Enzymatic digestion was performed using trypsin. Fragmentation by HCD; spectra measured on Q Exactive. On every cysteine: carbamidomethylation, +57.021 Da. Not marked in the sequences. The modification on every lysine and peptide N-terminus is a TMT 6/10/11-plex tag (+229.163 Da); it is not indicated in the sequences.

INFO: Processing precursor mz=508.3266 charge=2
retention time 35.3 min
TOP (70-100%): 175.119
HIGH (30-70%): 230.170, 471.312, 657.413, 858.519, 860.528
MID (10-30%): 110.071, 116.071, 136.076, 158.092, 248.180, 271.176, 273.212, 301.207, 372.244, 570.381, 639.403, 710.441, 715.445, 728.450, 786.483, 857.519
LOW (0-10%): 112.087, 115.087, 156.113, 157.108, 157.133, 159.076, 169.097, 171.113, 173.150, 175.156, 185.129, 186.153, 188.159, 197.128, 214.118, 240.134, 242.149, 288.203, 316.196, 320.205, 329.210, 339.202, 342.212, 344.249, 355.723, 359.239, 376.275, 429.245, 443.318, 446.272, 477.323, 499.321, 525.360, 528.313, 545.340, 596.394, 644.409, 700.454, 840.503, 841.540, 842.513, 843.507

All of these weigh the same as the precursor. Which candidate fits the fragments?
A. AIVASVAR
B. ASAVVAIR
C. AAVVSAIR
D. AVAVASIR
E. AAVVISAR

Which one? C, AAVVSAIR. Matched b and y ions: 4 for A, 8 for B, 14 for C, 10 for D and 10 for E.

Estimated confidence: firm
Peak annotations:
- y_1, 175.119
- y_2, 288.203
- y_3, 359.239
- y_4, 446.272
- y_5, 545.340
- y_6, 644.409
- y_7, 715.445
- b_1, 301.207
- b_2, 372.244
- b_3, 471.312
- b_4, 570.381
- b_5, 657.413
- b_6, 728.450
- b_7, 841.540
- y_1-H2O, 157.108
- y_1-NH3, 158.092
- y_2-NH3, 271.176
- y_3-NH3, 342.212
- y_4-NH3, 429.245
- y_5-NH3, 528.313
- b_5-H2O, 639.403
- b_6-H2O, 710.441
- a_1, 273.212
- a_2, 344.249
- a_3, 443.318
- a_6, 700.454
- p-H2O 2+, 499.321
- int AI-CO, 157.133
- int SA, 159.076
- int AV, 171.113
- int AI, 185.129
- immonium R-NH3, 112.087
- whole tag, 230.170